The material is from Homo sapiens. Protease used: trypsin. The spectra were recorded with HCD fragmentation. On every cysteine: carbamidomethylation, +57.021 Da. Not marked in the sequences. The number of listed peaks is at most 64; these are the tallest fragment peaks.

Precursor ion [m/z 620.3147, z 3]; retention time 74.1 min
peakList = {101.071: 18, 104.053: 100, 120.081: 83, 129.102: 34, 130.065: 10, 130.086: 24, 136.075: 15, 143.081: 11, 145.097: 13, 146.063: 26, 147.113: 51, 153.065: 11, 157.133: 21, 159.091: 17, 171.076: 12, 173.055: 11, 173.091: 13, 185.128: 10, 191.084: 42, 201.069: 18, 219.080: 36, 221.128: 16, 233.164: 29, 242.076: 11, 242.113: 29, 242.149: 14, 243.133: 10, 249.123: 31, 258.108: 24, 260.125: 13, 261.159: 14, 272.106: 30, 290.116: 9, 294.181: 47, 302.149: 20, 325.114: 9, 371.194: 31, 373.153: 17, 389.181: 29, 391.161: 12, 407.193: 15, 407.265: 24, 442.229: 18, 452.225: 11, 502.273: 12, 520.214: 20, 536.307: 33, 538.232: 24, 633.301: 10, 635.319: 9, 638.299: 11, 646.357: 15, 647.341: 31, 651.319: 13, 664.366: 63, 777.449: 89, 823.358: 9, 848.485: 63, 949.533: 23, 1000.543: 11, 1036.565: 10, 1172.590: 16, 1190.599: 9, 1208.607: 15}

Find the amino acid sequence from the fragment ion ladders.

The precursor ion at m/z 620.3147 carries charge 3+, so its neutral mass is 1857.922 Da.

From the C-terminus, the y series, with water plus one proton (19.018) as its origin:
y1 147.113: +128.095 = K
y2 294.181: +147.068 = F
y3 407.265: +113.084 = L/I
y4 536.307: +129.042 = E
y5 664.366: +128.059 = Q
y6 777.449: +113.083 = L/I
y7 848.485: +71.036 = A
y8 949.533: +101.048 = T
y9 1036.565: +87.032 = S
y11 1208.607: +172.042 = maybe D + G; order not shown
Last y -> MH+ (whole peptide): 650.32 = an unread stretch

Series: b; read from: N-terminus; start: a proton (1.007):
b2 219.080: +218.073 = maybe A + M(+15.99), or M + S; order not shown
b3 290.116: +71.036 = A
b4 391.161: +101.045 = T
b5 538.232: +147.071 = F
b6 651.319: +113.087 = L/I
b8 823.358: +172.039 = maybe D + G; order not shown

Together the steps give <gap 218.073>ATFL<gap 172.039>STALQELFK, with each open stretch written as its mass. L is written for L/I.

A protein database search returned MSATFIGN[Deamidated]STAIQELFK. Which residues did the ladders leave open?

218.073: MS, 218.073 by calculation
172.039: GN[Deamidated], 172.048 by calculation
Calculated mass 1857.918 Da; observed 1857.922 Da.

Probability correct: 99%
Peak assignments: 101.071 [imm Q]; 104.053 [imm M]; 120.081 [imm F]; 129.102 [y1-H2O]; 130.086 [y1-NH3]; 145.097 [internal AT-CO]; 147.113 [y1]; 157.133 [internal AI-CO]; 173.055 [internal GN[Deamidated]]; 173.091 [internal AT]; 185.128 [internal AI]; 191.084 [a2]; 201.069 [b2-H2O]; 219.080 [b2]; 221.128 [internal TF-CO]; 233.164 [internal FI-CO]; 242.113 [internal SAT-H2O]; 242.149 [internal IQ]; 243.133 [internal EL]; 249.123 [internal TF]; 258.108 [internal QE]; 260.125 [internal SAT]; 261.159 [internal FI]; 272.106 [b3-H2O]; 290.116 [b3]; 294.181 [y2]; 371.194 [internal IQE]; 373.153 [b4-H2O]; 391.161 [b4]; 407.193 [internal SATF]; 407.265 [y3]; 442.229 [internal AIQE]; 536.307 [y4]; 538.232 [b5]; 633.301 [b6-H2O]; 646.357 [y5-H2O]; 647.341 [y5-NH3]; 651.319 [b6]; 664.366 [y5]; 777.449 [y6]; 823.358 [b8]; 848.485 [y7]; 949.533 [y8]; 1036.565 [y9]; 1190.599 [y11-H2O]; 1208.607 [y11]